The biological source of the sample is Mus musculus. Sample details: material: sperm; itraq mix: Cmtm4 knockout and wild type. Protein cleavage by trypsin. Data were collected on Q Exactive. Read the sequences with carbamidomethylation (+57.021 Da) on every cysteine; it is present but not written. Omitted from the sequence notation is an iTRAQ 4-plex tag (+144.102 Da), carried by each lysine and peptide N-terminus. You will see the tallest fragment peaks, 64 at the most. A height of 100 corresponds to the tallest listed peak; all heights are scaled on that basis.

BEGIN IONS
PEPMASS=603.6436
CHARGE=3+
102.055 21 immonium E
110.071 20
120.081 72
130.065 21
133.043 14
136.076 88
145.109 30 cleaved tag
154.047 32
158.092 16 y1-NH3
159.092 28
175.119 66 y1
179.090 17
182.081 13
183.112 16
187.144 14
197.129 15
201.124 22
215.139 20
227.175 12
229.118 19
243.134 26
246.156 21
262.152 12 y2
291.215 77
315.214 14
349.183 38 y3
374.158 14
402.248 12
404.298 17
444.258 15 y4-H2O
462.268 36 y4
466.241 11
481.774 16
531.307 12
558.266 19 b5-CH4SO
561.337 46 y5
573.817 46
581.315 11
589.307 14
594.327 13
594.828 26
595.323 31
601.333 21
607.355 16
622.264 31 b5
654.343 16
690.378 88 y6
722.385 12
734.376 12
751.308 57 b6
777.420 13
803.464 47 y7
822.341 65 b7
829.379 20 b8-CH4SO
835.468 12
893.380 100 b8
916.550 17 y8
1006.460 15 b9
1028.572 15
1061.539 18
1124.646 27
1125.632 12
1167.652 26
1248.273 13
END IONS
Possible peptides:
1) GM[Oxidation]GTDEAAIIEVLSSR: 0.99
PTMs: oxidation on M2 | Elemental formula: C72[13C]3H129N20[15N]O28S | Cleavages seen: 11 of 15 | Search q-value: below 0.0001 | Residues the ladder does not order: G1-D5